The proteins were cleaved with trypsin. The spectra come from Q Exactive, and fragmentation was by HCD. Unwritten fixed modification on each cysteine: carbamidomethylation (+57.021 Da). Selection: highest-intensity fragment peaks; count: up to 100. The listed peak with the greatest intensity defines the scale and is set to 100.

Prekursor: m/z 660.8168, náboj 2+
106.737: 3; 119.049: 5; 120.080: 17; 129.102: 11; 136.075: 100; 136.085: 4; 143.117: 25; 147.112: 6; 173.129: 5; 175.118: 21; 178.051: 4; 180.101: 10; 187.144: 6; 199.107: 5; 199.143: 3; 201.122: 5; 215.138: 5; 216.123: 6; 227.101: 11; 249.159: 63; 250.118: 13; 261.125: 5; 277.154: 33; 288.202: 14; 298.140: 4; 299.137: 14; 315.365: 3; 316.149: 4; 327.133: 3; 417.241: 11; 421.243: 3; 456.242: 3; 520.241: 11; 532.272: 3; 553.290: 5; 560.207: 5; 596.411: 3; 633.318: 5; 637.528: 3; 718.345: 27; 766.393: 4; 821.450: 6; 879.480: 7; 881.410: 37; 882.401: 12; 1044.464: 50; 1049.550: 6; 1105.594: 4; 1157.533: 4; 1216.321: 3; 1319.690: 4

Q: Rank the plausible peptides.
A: YLYYWDEIR
Certainty: almost certain

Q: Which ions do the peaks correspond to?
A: 175.118 (y1) | 288.202 (y2) | 417.241 (y3) | 532.272 (y4) | 718.345 (y5) | 881.410 (y6) | 1044.464 (y7) | 277.154 (b2) | 249.159 (a2) | 299.137 (int YY-CO) | 327.133 (int YY) | 136.075 (imm. Y)

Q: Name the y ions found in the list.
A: y1, y2, y3, y4, y5, y6 and y7.

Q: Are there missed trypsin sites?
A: The peptide contains none.